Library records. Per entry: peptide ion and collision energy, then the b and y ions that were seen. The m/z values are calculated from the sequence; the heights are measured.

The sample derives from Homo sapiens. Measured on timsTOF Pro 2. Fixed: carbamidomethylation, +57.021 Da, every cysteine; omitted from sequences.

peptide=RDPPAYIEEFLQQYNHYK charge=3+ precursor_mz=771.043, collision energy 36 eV
272.135[40.6] [b2]; 310.176[34.8] [y2]; 350.674[100.0] [b6++]; 407.216[58.3] [b7++]; 426.704[36.7] [y6++]
447.235[24.9] [y3]; 471.738[31.2] [b8++]; 490.733[15.7] [y7++]; 536.259[62.9] [b9++]; 537.278[33.4] [b5]
547.275[56.1] [y8++]; 561.278[28.5] [y4]; 609.793[30.5] [b10++]; 620.809[42.3] [y9++]; 666.335[31.2] [b11++]
685.330[34.1] [y10++]; 700.341[81.6] [b6]; 724.341[34.1] [y5]; 749.852[31.8] [y11++]; 794.394[27.9] [b13++]
813.425[54.7] [b7]; 852.400[38.4] [y6]; 942.468[29.8] [b8]; 980.458[23.9] [y7]; 1001.476[29.5] [b16++]
1020.497[33.8] [y16++]; 1071.510[13.8] [b9]; 1083.008[29.5] [b17++]; 1093.542[17.1] [y8]; 1218.579[20.3] [b10]
1240.611[30.8] [y9]; 1331.663[33.4] [b11]; 1369.654[29.8] [y10]

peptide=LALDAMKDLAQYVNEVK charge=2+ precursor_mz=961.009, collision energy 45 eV
375.224[80.2] [y3]; 484.277[71.4] [b5]; 489.267[100.0] [y4]; 588.335[50.0] [y5]; 743.412[39.7] [b7]
751.398[53.2] [y6]; 858.439[82.5] [b8]; 879.457[58.0] [y7]; 950.494[45.2] [y8]; 971.523[16.7] [b9]
1063.578[46.8] [y9]; 1170.619[33.3] [b11]; 1178.605[42.1] [y10]; 1437.741[24.6] [y12]; 1508.778[24.6] [y13]
1623.805[21.4] [y14]

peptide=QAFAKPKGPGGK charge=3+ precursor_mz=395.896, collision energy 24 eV
320.692[58.7] [y7++]; 358.208[46.9] [y4]; 384.740[100.0] [y8++]; 415.230[36.1] [y5]; 420.259[92.8] [y9++]
493.793[65.5] [y10++]; 520.288[51.6] [b11++]; 529.311[49.5] [y11++]; 543.325[55.2] [y6]; 640.378[58.3] [y7]
768.473[51.6] [y8]

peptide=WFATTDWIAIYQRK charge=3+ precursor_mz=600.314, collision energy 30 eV
334.155[59.8] [b2]; 354.214[32.9] [y5++]; 389.732[48.3] [y6++]; 405.192[24.5] [b3]; 431.272[27.9] [y3]
446.274[33.9] [y7++]; 539.314[33.2] [y8++]; 594.336[45.2] [y4]; 596.827[29.2] [y9++]; 647.351[60.3] [y10++]
697.875[100.0] [y11++]; 707.420[64.5] [y5]; 722.314[17.0] [b6]; 733.394[71.0] [y12++]; 778.457[63.2] [y6]
806.928[76.8] [y13++]; 826.915[29.2] [b13++]; 891.541[59.8] [y7]; 908.394[40.2] [b7]; 1077.620[16.7] [y8]
1092.515[6.3] [b9]; 1192.647[14.6] [y9]; 1293.695[13.8] [y10]; 1394.743[15.9] [y11]

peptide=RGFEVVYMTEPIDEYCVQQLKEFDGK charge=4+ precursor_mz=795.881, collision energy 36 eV
204.134[10.6] [y2]; 245.624[7.6] [b4++]; 295.158[7.1] [b5++]; 319.161[7.2] [y3]; 344.692[11.0] [b6++]
361.198[8.3] [b3]; 426.224[13.8] [b7++]; 466.230[20.8] [y4]; 490.241[13.2] [b4]; 491.744[10.5] [b8++]
542.268[16.4] [b9++]; 546.788[13.2] [y9++]; 589.309[41.1] [b5]; 595.272[6.8] [y5]; 596.322[9.8] [y10++]
606.790[8.0] [b10++]; 655.316[7.1] [b11++]; 676.337[9.8] [y11++]; 688.378[92.5] [b6]; 711.858[6.9] [b12++]
723.367[14.7] [y6]; 757.869[6.9] [y12++]; 822.390[8.6] [y13++]; 833.893[6.8] [b14++]; 836.451[7.6] [y7]
851.441[75.1] [b7]; 879.904[16.3] [y14++]; 915.424[7.6] [b15++]; 936.446[10.2] [y15++]; 964.510[8.9] [y8]
982.482[20.5] [b8]; 984.972[100.0] [y16++]; 1049.494[9.9] [y17++]; 1083.529[17.4] [b9]; 1092.568[3.7] [y9]
1100.017[23.3] [y18++]; 1109.003[6.7] [b18++]; 1165.538[11.4] [y19++]; 1191.637[3.0] [y10]; 1212.572[24.8] [b10]
1229.574[6.4] [b20++]; 1247.069[5.0] [y20++]; 1296.604[3.3] [y21++]; 1351.667[3.5] [y11]; 1514.731[5.7] [y12]
1643.773[2.2] [y13]

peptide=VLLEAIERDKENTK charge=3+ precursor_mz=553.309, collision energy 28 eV
213.160[20.0] [b2]; 326.244[13.8] [b3]; 362.203[15.1] [y3]; 566.801[50.2] [y9++]; 602.320[33.3] [y10++]
619.341[9.2] [y5]; 666.841[17.3] [y11++]; 723.383[100.0] [y12++]; 779.925[54.8] [y13++]; 890.469[21.3] [y7]
1019.512[12.3] [y8]